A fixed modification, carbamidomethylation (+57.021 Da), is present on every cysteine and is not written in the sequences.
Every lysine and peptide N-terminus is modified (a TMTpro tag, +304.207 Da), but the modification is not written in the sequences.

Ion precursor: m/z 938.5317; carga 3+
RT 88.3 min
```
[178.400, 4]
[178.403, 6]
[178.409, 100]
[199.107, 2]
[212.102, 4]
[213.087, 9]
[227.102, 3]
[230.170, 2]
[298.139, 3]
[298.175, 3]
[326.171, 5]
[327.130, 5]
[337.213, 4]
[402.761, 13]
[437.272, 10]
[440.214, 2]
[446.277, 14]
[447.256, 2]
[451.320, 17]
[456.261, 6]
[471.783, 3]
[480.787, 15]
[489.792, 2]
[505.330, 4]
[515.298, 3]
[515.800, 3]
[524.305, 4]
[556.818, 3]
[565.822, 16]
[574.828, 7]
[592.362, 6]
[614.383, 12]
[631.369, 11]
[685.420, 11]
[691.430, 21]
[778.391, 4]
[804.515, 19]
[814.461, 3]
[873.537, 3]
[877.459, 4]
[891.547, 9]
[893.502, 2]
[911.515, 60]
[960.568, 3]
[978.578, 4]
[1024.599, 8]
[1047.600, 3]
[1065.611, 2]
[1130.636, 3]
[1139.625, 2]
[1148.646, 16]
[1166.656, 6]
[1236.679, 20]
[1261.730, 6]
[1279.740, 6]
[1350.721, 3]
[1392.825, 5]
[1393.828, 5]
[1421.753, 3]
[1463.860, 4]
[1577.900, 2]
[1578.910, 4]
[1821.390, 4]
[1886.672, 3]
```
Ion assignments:
451.320,y(1) +K
614.383,y(2) +Y
685.420,y(3) +A
814.461,y(4) +E
911.515,y(5) +P
456.261,y(5)^2+
1024.599,y(6) +I
1139.625,y(7) +D
1236.679,y(8) +P
1350.721,y(9) +N
1421.753,y(10) +A
505.330,b(2) +SL
592.362,b(3) +S
691.430,b(4) +V
804.515,b(5) +L
891.547,b(6) +S
978.578,b(7) +S
1065.611,b(8) +S
1166.656,b(9) +T
1279.740,b(10) +I
1392.825,b(11) +I
1463.860,b(12) +A
1577.900,b(13) +N
893.502,y(5)-H2O
447.256,y(5)-H2O^2+
873.537,b(6)-H2O
960.568,b(7)-H2O
1047.600,b(8)-H2O
1148.646,b(9)-H2O
1261.730,b(10)-H2O
199.107,int. PE-CO
212.102,int. NP
213.087,int. PD
227.102,int. PE
298.139,int. PEA
326.171,int. PDI
327.130,int. NPD
440.214,int. NPDI
1393.828,b(11) 13C
Suggested sequence: SLSVLSSSTIIANPDIPEAYK - very strong
Modifications: only the fixed ones; Theoretical neutral mass: 2812.5719 Da; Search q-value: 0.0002; Taxon: Homo sapiens; Measured neutral mass: 2812.573 Da; Residues the ladder does not order: S1-L2

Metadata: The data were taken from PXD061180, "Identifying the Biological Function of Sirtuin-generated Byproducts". Taxon: Homo sapiens. The sample: strain: HCT116; material: cell lysate; extract: soluble fraction after 48-58 °C heat gradient; multiplexed treatments: water control, O-acetyl-ADP-ribose, ADP-ribose, nicotinamide, NAD, AMP (1 mM each). Enzymatic digestion was performed using trypsin. Acquired on Orbitrap Fusion Lumos with HCD.